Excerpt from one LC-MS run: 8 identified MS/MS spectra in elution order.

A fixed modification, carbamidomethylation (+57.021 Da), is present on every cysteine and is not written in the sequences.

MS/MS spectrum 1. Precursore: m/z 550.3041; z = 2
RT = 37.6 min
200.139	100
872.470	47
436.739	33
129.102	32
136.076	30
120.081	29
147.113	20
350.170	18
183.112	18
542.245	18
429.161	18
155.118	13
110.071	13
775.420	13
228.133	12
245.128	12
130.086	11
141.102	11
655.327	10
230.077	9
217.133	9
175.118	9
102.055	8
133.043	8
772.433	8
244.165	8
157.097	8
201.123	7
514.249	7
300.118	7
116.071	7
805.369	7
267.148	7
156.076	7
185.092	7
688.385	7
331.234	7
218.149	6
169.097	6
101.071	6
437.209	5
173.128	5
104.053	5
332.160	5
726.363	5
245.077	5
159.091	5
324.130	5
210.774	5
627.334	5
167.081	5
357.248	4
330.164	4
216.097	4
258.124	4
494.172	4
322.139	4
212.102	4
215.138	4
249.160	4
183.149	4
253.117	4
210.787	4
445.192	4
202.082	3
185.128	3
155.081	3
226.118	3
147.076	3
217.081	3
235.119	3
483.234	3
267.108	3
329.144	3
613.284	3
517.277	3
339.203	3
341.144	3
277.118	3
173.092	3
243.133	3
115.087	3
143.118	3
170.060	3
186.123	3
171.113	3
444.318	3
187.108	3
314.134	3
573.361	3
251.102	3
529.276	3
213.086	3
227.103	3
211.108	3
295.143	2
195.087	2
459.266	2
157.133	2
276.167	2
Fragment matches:
- y(1)+ +K, 147.113
- y(2)+ +A, 218.149
- y(3)+ +L, 331.234
- y(4)+ +I, 444.318
- y(5)+ +E, 573.361
- y(6)+ +D, 688.385
- y(7)+ +S, 775.420
- y(8)+ +P, 872.470
- y(8)++, 436.739
- b(2)+ +NL, 228.133
- y(1)-H2O+, 129.102
- y(1)-NH3+, 130.086
- y(2)-NH3+, 201.123
- b(2)-NH3+, 211.108
- a(2)+, 200.139
- internal PSD, 300.118
- internal PSDE, 429.161
- internal SDEI, 445.192
- internal PSDEI, 542.245
- internal PSDEIL, 655.327
- imm E, 102.055
Putative peptide: NLPSDEILAK (high, 99%)
Mods: none
Molecular formula: C48H82N12O17
Bond coverage: 8 of 9

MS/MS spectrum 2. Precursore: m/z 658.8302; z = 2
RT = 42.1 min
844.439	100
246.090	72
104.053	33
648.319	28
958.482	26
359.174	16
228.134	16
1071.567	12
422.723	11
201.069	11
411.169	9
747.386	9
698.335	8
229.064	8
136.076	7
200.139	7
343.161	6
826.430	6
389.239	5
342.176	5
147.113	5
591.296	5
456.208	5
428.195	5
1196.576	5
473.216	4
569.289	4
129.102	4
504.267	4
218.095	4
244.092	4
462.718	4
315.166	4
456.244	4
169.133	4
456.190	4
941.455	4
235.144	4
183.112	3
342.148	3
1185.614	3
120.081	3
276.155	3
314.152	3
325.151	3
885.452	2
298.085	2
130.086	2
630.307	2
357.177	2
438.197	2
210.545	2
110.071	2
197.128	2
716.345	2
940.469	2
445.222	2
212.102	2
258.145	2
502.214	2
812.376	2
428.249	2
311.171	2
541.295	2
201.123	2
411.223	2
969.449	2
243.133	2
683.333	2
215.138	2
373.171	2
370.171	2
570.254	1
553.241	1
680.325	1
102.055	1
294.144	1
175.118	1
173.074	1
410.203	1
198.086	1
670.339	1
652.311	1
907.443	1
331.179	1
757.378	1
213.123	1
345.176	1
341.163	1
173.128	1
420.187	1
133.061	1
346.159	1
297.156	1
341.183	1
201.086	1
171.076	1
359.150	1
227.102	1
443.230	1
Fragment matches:
- y(1)+ +K, 147.113
- y(2)+ +E, 276.155
- y(3)+ +L, 389.239
- y(4)+ +D, 504.267
- y(5)+ +S, 591.296
- y(6)+ +G, 648.319
- y(7)+ +V, 747.386
- y(8)+ +P, 844.439
- y(8)++, 422.723
- y(9)+ +N, 958.482
- y(10)+ +L, 1071.567
- y(11)+ +N, 1185.614
- b(2)+ +MN, 246.090
- b(3)+ +L, 359.174
- b(4)+ +N, 473.216
- y(1)-H2O+, 129.102
- y(1)-NH3+, 130.086
- y(2)-H2O+, 258.145
- y(6)-H2O+, 630.307
- y(8)-H2O+, 826.430
- y(9)-H2O+, 940.469
- y(9)-NH3+, 941.455
- b(2)-NH3+, 229.064
- b(3)-H2O+, 341.163
- b(3)-NH3+, 342.148
- b(4)-NH3+, 456.190
- b(5)-NH3+, 553.241
- b(6)-NH3+, 652.311
- a(2)+, 218.095
- a(3)+, 331.179
- a(4)+, 445.222
- internal PV-CO, 169.133
- internal PV, 197.128
- internal NL-CO, 200.139
- internal NP, 212.102
- internal LE-CO, 215.138
- internal NL, 228.134
- internal LE, 243.133
- internal NPV, 311.171
- internal PVGS, 341.183
- internal NLN, 342.176
- internal GSDL, 373.171
- internal PVGSD, 456.208
- internal PVGSDL, 569.289
- imm E, 102.055
- imm M, 104.053
Putative peptide: MNLNPVGSDLEK (high, 99%)
Mods: none
Molecular formula: C55H93N15O20S
Bond coverage: 11 of 11

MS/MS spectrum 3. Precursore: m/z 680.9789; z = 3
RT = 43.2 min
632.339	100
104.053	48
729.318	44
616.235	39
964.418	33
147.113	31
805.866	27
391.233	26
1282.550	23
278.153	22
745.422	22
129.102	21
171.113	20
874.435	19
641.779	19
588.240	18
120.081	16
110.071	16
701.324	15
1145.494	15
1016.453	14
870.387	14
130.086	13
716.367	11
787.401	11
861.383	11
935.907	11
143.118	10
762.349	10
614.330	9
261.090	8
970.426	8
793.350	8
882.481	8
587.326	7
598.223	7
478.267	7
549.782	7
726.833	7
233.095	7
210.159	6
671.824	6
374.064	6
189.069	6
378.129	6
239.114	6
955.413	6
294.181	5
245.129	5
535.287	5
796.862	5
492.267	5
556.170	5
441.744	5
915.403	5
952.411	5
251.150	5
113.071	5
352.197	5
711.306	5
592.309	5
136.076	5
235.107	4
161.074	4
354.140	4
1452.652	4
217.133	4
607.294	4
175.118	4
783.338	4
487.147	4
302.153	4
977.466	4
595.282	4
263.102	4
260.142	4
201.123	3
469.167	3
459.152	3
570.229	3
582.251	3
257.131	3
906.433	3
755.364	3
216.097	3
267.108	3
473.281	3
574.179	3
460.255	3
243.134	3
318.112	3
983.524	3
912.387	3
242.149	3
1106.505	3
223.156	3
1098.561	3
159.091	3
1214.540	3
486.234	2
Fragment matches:
- y(1)+ +K, 147.113
- y(2)+ +M, 278.153
- y(3)+ +I, 391.233
- y(4)+ +S, 478.267
- y(5)+ +N, 592.309
- y(7)+ +CY, 915.403
- y(8)+ +T, 1016.453
- y(9)+ +E, 1145.494
- y(10)+ +H, 1282.550
- y(10)++, 641.779
- y(12)+ +GI, 1452.652
- y(12)++, 726.833
- y(13)++ +A, 762.349
- y(14)++ +S, 805.866
- y(15)++ +E, 870.387
- y(16)++ +M, 935.907
- y(17)++ +G, 964.418
- b(2)+ +LG, 171.113
- b(3)+ +M, 302.153
- y(1)-H2O+, 129.102
- y(1)-NH3+, 130.086
- y(2)-H2O+, 260.142
- y(4)-H2O+, 460.255
- y(14)-H2O++, 796.862
- y(15)-H2O++, 861.383
- y(17)-H2O++, 955.413
- a(2)+, 143.118
- internal GM-CO, 161.074
- internal GM, 189.069
- internal SI, 201.123
- internal SAG, 216.097
- internal IH-CO, 223.156
- internal ME-CO, 233.095
- internal HE-CO, 239.114
- internal AGI, 242.149
- internal IM, 245.129
- internal IH, 251.150
- internal ME, 261.090
- internal HE, 267.108
- internal GME, 318.112
- imm M, 104.053
- imm H, 110.071
- imm Y, 136.076
Putative peptide: LGMESAGIHETCYNSIMK (high, 99%)
Mods: only the fixed ones
Molecular formula: C85H137N23O29S3
Bond coverage: 15 of 17

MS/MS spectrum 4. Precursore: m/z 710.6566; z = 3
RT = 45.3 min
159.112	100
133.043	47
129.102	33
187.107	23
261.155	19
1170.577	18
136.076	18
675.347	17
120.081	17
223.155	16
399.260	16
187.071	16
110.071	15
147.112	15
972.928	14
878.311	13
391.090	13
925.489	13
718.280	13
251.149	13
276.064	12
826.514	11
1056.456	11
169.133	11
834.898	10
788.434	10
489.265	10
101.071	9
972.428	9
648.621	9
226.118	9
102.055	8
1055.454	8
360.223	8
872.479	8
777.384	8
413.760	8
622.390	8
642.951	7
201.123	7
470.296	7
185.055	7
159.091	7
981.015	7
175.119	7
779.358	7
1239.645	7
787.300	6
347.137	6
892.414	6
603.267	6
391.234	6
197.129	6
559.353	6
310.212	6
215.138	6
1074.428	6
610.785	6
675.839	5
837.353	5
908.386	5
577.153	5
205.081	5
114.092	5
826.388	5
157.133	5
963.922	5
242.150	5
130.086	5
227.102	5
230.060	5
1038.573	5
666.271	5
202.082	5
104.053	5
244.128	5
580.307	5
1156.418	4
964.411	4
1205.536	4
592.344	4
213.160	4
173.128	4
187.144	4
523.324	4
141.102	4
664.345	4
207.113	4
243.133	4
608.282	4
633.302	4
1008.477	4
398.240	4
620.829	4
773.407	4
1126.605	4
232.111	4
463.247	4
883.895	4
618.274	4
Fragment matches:
- y(1)+ +K, 147.112
- y(2)+ +N, 261.155
- y(3)+ +V, 360.223
- y(4)+ +E, 489.265
- y(5)+ +W, 675.347
- y(6)+ +L, 788.434
- y(7)+ +H, 925.489
- y(7)++, 463.247
- y(8)+ +I, 1038.573
- y(10)+ +NS, 1239.645
- y(13)++ +GEQ, 777.384
- y(14)++ +D, 834.898
- y(15)++ +D, 892.414
- y(16)++ +C, 972.428
- y(16)+++, 648.621
- b(2)+ +SV, 187.107
- b(3)+ +C, 347.137
- y(1)-H2O+, 129.102
- y(1)-NH3+, 130.086
- y(2)-NH3+, 244.128
- y(11)-NH3++, 675.839
- y(14)-NH3++, 826.388
- y(15)-NH3++, 883.895
- y(16)-NH3++, 963.922
- a(2)+, 159.112
- internal CDD, 391.090
- imm Q, 101.071
- imm E, 102.055
- imm H, 110.071
- imm C(cam), 133.043
- imm W, 159.091
- y(16)++ 13C, 972.928
Putative peptide: SVCDDGEQNSIHLWEVNK (high, 99%)
Mods: only the fixed ones
Molecular formula: C89H136N26O33S
Bond coverage: 13 of 17

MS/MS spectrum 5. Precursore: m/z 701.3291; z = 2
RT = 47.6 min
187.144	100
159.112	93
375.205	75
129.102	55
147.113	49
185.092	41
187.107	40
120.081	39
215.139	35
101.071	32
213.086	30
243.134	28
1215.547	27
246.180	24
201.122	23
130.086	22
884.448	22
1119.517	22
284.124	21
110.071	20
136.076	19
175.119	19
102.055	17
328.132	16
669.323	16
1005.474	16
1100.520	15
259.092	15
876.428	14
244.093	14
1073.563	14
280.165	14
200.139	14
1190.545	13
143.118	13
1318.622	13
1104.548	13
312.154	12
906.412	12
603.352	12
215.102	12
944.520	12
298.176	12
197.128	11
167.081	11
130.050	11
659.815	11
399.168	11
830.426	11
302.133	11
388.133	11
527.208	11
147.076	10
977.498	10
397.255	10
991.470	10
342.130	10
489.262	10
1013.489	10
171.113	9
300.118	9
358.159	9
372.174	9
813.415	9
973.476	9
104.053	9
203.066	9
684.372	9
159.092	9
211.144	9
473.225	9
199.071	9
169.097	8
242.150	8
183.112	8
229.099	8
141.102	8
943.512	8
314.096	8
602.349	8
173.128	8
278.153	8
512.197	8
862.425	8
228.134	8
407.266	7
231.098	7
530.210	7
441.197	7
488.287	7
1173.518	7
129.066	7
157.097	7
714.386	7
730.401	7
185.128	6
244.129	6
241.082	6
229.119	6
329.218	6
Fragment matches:
- y(1)+ +K, 147.113
- y(3)+ +FI, 407.266
- y(5)+ +NY, 684.372
- y(6)+ +E, 813.415
- y(7)+ +A, 884.448
- y(8)+ +E, 1013.489
- y(9)+ +S, 1100.520
- y(10)+ +D, 1215.547
- b(2)+ +SV, 187.107
- b(3)+ +D, 302.133
- y(1)-H2O+, 129.102
- y(1)-NH3+, 130.086
- b(2)-H2O+, 169.097
- b(3)-H2O+, 284.124
- a(2)+, 159.112
- imm E, 102.055
- imm F, 120.081
- imm Y, 136.076
Putative peptide: SVDSEAENYFIK (high, 99%)
Mods: none
Molecular formula: C62H92N14O23
Bond coverage: 8 of 11

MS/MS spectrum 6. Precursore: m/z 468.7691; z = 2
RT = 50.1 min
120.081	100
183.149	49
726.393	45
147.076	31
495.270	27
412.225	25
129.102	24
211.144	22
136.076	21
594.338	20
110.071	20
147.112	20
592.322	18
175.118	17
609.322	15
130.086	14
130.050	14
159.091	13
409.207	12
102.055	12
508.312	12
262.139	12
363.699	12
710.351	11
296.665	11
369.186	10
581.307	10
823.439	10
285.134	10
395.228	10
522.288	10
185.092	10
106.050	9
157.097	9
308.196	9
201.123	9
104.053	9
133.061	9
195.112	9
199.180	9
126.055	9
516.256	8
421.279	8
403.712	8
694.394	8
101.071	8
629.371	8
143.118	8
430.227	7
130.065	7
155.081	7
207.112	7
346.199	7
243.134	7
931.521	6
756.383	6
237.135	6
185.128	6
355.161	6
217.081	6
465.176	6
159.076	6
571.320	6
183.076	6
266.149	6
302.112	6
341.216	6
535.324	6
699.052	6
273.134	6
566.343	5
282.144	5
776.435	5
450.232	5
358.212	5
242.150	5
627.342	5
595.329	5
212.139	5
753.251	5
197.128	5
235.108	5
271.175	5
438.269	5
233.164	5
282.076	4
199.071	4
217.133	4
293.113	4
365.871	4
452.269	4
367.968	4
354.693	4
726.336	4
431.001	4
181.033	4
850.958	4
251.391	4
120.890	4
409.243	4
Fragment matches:
- y(1)+ +N, 133.061
- y(3)+ +HV, 369.186
- y(4)+ +F, 516.256
- y(6)+ +PI, 726.393
- y(6)++, 363.699
- y(7)+ +P, 823.439
- y(7)++, 412.225
- b(2)+ +LP, 211.144
- b(3)+ +P, 308.196
- b(4)+ +I, 421.279
- y(7)-NH3++, 403.712
- a(2)+, 183.149
- internal PIF, 358.212
- internal PIFH, 495.270
- internal PPIFH, 592.322
- internal PIFHV, 594.338
- imm H, 110.071
- imm F, 120.081
Putative peptide: LPPIFHVN (fairly high, 95%)
Mods: none
Molecular formula: C46H69N11O10
Bond coverage: 6 of 7

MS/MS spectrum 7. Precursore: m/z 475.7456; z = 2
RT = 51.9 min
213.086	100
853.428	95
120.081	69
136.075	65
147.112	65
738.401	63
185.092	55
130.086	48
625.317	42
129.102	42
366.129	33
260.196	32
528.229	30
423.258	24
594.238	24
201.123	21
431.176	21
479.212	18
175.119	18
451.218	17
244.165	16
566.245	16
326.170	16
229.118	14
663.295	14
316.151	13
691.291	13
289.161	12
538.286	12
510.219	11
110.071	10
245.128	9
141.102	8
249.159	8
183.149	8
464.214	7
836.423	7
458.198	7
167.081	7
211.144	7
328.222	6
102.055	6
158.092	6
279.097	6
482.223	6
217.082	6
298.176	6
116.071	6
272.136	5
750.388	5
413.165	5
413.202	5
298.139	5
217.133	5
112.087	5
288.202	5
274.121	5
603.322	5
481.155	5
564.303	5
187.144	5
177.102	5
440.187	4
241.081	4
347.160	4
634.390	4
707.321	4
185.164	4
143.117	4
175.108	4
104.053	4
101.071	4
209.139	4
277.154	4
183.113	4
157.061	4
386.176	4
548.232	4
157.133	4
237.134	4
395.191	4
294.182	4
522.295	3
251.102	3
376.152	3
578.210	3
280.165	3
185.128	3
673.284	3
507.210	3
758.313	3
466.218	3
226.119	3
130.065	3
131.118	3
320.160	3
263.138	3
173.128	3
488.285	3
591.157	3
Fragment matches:
- y(1)+ +K, 147.112
- y(2)+ +I, 260.196
- y(3)+ +Y, 423.258
- y(4)+ +D, 538.286
- y(5)+ +S, 625.317
- y(6)+ +I, 738.401
- y(7)+ +D, 853.428
- b(2)+ +PD, 213.086
- b(3)+ +I, 326.170
- b(4)+ +S, 413.202
- b(5)+ +D, 528.229
- b(6)+ +Y, 691.291
- y(1)-H2O+, 129.102
- y(1)-NH3+, 130.086
- b(4)-H2O+, 395.191
- b(5)-H2O+, 510.219
- b(6)-H2O+, 673.284
- a(2)+, 185.092
- a(3)+, 298.176
- a(6)+, 663.295
- internal IS-CO, 173.128
- internal IS-H2O, 183.113
- internal IS, 201.123
- internal DI, 229.118
- internal YI-CO, 249.159
- internal DY-CO, 251.102
- internal YI, 277.154
- internal DY, 279.097
- internal DIS-H2O, 298.139
- internal DIS, 316.151
- internal SDY, 366.129
- internal DISD, 431.176
- internal ISDY, 479.212
- imm Y, 136.075
Putative peptide: PDISDYIK (high, 99%)
Mods: none
Molecular formula: C43H67N9O15
Bond coverage: 7 of 7

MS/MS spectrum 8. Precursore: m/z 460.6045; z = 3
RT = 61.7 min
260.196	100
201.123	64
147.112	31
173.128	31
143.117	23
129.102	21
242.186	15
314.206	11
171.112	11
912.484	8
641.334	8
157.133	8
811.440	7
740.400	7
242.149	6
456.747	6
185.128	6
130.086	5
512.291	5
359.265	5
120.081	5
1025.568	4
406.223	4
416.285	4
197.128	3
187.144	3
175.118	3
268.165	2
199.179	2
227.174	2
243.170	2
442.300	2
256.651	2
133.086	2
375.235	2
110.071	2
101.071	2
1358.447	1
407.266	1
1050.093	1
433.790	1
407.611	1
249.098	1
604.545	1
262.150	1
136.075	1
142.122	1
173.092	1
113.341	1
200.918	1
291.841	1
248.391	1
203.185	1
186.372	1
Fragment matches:
- y(1)+ +R, 175.118
- y(2)+ +S, 262.150
- y(3)+ +L, 375.235
- y(4)+ +H, 512.291
- y(4)++, 256.651
- y(5)+ +E, 641.334
- y(6)+ +V, 740.400
- y(7)+ +A, 811.440
- y(7)++, 406.223
- y(8)+ +T, 912.484
- y(8)++, 456.747
- y(9)+ +L, 1025.568
- b(2)+ +GL, 171.112
- b(3)+ +A, 242.149
- a(2)+, 143.117
- imm H, 110.071
Putative peptide: GLAILTAVEHLSR (high, 99%)
Mods: none
Molecular formula: C61H106N18O18
Bond coverage: 11 of 12

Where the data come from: The material is from Actinia fragacea. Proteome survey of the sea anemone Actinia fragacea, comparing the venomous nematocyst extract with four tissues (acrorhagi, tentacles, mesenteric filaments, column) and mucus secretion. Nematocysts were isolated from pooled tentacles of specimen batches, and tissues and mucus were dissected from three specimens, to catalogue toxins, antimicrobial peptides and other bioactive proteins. Experimental condition: extract: SDT buffer protein extract, trypsin digest. The peptides result from digestion with trypsin. The instrument used was Q Exactive HF.